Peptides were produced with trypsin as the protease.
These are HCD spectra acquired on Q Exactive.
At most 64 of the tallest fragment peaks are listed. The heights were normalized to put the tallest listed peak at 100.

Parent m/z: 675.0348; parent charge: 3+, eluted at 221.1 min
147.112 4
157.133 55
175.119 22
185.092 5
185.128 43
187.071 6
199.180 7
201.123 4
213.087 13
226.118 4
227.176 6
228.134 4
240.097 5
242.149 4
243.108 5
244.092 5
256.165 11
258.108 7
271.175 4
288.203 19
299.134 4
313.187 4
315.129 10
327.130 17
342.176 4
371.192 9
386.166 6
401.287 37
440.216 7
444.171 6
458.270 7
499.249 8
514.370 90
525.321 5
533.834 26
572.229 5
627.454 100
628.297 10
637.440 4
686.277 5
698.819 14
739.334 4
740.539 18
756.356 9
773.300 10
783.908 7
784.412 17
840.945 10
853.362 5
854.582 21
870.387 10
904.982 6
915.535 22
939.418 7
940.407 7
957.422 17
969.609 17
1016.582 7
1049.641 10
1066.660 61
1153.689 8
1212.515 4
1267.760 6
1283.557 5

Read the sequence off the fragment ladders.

Precursor record: m/z 675.0348 | charge 3+ | neutral mass 2022.083 Da.

y ladder as read from the C-terminus, with water plus a proton (19.018) as the base:
y1 175.119: +156.101 = R
y2 288.203: +113.084 = L/I
y3 401.287: +113.084 = L/I
y4 514.370: +113.083 = L/I
y5 627.454: +113.084 = L/I
y6 740.539: +113.085 = L/I
y7 854.582: +114.043 = N
y8 969.609: +115.027 = D
y9 1066.660: +97.051 = P
y10 1153.689: +87.029 = S
From the end of the y ladder to the whole peptide (MH+): 869.40 = residues not identified by this step

Series: b; read from: N-terminus; start: a proton (1.007):
b2 185.128: +184.121 = a gap that could be A + L/I
b3 256.165: +71.037 = A
b4 371.192: +115.027 = D
b5 499.249: +128.057 = Q
b6 628.297: +129.048 = E
b7 756.356: +128.059 = Q
b8 870.387: +114.031 = N
b9 957.422: +87.035 = S
b 1283.557: +326.135 = a mass that would fit Y + Y

These singly charged ions give only part of the sequence: {184.121}ADQEQNSPDNLLLLLR. Leu and Ile weigh the same, so both are written L.

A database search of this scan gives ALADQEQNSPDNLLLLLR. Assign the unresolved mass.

The gap of 184.121 is AL, calculated 184.121.
Whole peptide: calculated 2022.075 Da, measured 2022.083.

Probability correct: 99%
Ion assignments: 157.133 (a2) | 175.119 (y1) | 185.092 (internal SP) | 185.128 (b2) | 187.071 (internal AD) | 199.180 (internal LL-CO) | 213.087 (internal PD) | 227.176 (internal LL) | 228.134 (internal NL) | 240.097 (internal QE-H2O) | 243.108 (internal QN) | 244.092 (internal DQ) | 256.165 (b3) | 258.108 (internal QE) | 271.175 (y2-NH3) | 288.203 (y2) | 299.134 (internal NSP) | 315.129 (internal ADQ) | 327.130 (internal PDN) | 371.192 (b4) | 386.166 (internal QEQ) | 401.287 (y3) | 440.216 (internal PDNL) | 444.171 (internal ADQE) | 499.249 (b5) | 514.370 (y4) | 525.321 (y9-NH3++) | 533.834 (y9++) | 627.454 (y5) | 628.297 (b6) | 740.539 (y6) | 756.356 (b7) | 853.362 (b8-NH3) | 854.582 (y7) | 870.387 (b8) | 939.418 (b9-H2O) | 940.407 (b9-NH3) | 957.422 (b9) | 969.609 (y8) | 1049.641 (y9-NH3) | 1066.660 (y9) | 1153.689 (y10) | 1283.557 (b12)